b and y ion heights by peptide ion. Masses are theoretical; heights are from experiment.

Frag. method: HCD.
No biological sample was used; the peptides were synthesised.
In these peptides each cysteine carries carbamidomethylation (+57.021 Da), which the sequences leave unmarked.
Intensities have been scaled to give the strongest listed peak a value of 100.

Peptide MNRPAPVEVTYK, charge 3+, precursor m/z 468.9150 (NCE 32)
147.11 21 y1
201.60 3 b3 2+
246.09 2 b2
250.13 4 b4 2+
285.64 15 b5 2+
310.18 33 y2
320.17 6 y5 2+
334.17 28 b6 2+
369.71 11 y6 2+
383.71 2 b7 2+
402.19 16 b3
411.22 34 y3
418.23 14 y7 2+
448.23 2 b8 2+
499.24 7 b4
510.29 20 y4
570.28 100 b5
580.33 5 y10 2+
637.35 24 y11 2+
639.33 41 y5
667.33 1 b6
738.40 24 y6
766.40 8 b7
835.46 11 y7
895.45 5 b8
1003.55 2 y9

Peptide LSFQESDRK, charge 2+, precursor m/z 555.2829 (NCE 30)
147.11 19 y1
201.12 42 b2
303.21 7 y2
455.22 29 y7 2+
476.25 23 b4
498.74 26 y8 2+
505.27 10 y4
605.29 7 b5
634.32 16 y5
762.37 16 y6
909.44 100 y7
996.47 63 y8

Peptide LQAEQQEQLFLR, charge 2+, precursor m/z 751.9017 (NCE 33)
175.12 23 y1
242.15 71 b2
288.20 16 y2
313.19 22 b3
435.27 26 y3
442.23 7 b4
548.36 16 y4
570.29 3 b5
676.41 19 y5
695.36 2 y11 2+
698.35 2 b6
805.46 27 y6
827.39 3 b7
933.52 32 y7
1061.57 37 y8
1190.62 33 y9
1261.65 100 y10

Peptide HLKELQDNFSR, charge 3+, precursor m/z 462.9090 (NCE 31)
175.12 37 y1
251.15 42 b2
254.65 4 b4 2+
262.15 34 y2
311.19 21 b5 2+
375.22 8 b6 2+
379.25 5 b3
409.22 69 y3
432.73 26 b7 2+
489.75 3 b8 2+
508.29 10 b4
523.26 100 y4
568.79 24 y9 2+
621.37 5 b5
625.33 20 y10 2+
638.29 95 y5
749.43 5 b6
766.35 32 y6
879.43 10 y7
1008.47 18 y8

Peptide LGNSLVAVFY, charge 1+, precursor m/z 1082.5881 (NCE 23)
285.16 2 b3
329.15 3 y2
372.19 3 b4
485.27 10 b5
499.26 1 y4
584.34 32 b6
598.32 9 y5
655.38 42 b7
711.41 1 y6
754.45 100 b8
901.51 48 b9

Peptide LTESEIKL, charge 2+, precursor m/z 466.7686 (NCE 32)
132.10 37 y1
215.14 48 b2
260.20 99 y2
295.18 7 y5 2+
373.28 34 y3
431.21 8 b4
502.32 8 y4
560.26 17 b5
589.36 61 y5
718.40 76 y6
801.44 24 b7
819.45 100 y7

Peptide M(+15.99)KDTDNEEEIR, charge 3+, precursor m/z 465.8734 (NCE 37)
175.12 68 y1
276.14 11 b2
288.20 100 y2
391.16 11 b3
417.25 75 y3
492.21 8 b4
546.29 72 y4
607.24 19 b5
675.33 21 y5
721.28 7 b6
789.37 4 y6

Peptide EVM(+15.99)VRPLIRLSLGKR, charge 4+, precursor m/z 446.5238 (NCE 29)
175.12 12 y1
229.12 2 b2
360.24 4 y3
384.92 5 y10 3+
415.27 2 y7 2+
436.96 52 y11 3+
469.98 72 y12 3+
471.81 6 y8 2+
473.32 3 y4
518.99 100 y13 3+
528.36 5 y9 2+
552.02 9 y14 3+
576.88 47 y10 2+

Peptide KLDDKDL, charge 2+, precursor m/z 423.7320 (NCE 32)
132.10 50 y1
242.19 18 b2
247.13 45 y2
357.21 36 b3
358.18 41 b6 2+
375.22 55 y3
472.24 73 b4
490.25 55 y4
600.34 36 b5
605.28 100 y5
715.36 23 b6
718.36 95 y6

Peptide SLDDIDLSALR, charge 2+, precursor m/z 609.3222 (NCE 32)
175.12 13 y1
201.12 77 b2
288.20 5 y2
316.15 26 b3
359.24 11 y3
431.18 37 b4
446.27 34 y4
544.26 4 b5
559.36 45 y5
659.29 3 b6
674.38 94 y6
787.47 31 y7
902.49 32 y8
1017.52 100 y9

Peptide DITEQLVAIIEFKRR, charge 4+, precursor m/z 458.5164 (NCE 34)
175.12 11 y1
229.12 9 b2
303.70 5 y4 2+
330.17 5 b3
368.22 3 y5 2+
424.76 18 y6 2+
459.21 1 b4
481.30 23 y7 2+
516.82 100 y8 2+
566.35 45 y9 2+
587.27 7 b5
606.38 2 y4
622.90 17 y10 2+
686.92 22 y11 2+
700.35 5 b6
735.43 2 y5
751.45 4 y12 2+
848.51 2 y6
858.51 2 y14 2+

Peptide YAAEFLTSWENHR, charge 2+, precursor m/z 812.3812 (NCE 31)
175.12 15 y1
235.11 45 b2
306.14 26 b3
312.18 7 y2
414.69 2 y6 2+
426.22 15 y3
435.19 14 b4
465.21 4 y7 2+
521.76 4 y8 2+
555.26 15 y4
582.26 7 b5
595.29 8 y9 2+
659.81 5 y10 2+
695.34 12 b6
730.85 3 y12 2+
741.34 22 y5
796.39 1 b7
828.37 49 y6
929.42 100 y7
1042.51 61 y8
1189.57 51 y9
1318.62 17 y10
1389.65 17 y11
1460.69 3 y12